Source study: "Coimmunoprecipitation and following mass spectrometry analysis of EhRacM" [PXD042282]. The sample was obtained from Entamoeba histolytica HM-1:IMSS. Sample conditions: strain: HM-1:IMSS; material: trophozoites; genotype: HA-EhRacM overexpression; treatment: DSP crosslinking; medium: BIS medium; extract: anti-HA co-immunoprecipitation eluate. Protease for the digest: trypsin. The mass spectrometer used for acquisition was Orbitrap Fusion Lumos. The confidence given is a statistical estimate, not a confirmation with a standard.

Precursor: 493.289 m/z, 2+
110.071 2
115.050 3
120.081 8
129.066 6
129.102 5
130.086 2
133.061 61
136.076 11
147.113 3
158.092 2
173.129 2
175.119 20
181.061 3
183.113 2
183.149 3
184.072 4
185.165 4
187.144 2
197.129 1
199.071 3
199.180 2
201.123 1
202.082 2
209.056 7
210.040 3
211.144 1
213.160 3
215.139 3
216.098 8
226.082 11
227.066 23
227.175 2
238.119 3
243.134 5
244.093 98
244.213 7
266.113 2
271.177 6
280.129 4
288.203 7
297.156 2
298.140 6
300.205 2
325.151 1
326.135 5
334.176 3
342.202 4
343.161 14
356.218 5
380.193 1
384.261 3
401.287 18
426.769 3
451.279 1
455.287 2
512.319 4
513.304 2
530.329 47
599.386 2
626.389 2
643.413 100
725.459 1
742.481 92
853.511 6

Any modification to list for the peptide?
No reportable modification.

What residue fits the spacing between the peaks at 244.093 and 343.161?
They sit 99.068 apart, and that matches valine (V) (residue mass 99.068).

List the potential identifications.
DQVIELLR, 0.99

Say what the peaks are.
643.41 [y5], 244.09 [b2], 742.48 [y6], 530.33 [y4], 227.07 [b2-NH3], 175.12 [y1], 401.29 [y3], 343.16 [b3], 226.08 [b2-H2O], 216.10 [a2], 288.20 [y2], 853.51 [y7-NH3], 271.18 [y2-NH3], 243.13 [internal IE], 356.22 [internal IEL], 326.14 [b3-NH3], 185.17 [internal VI-CO], 342.20 [internal VIE], 512.32 [y4-H2O], 384.26 [y3-NH3], 426.77 [y7-H2O²⁺], 215.14 [internal IE-CO], 213.16 [internal VI], 455.29 [internal VIEL], 199.18 [internal LL-CO], 158.09 [y1-NH3], 227.18 [internal LL], 513.30 [y4-NH3], 626.39 [y5-NH3], 325.15 [b3-H2O], 725.46 [y6-NH3]

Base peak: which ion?
m/z 643.413 is due to y5, that is, the last 5 residues (IELLR), charge 1+.

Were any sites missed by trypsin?
There are none.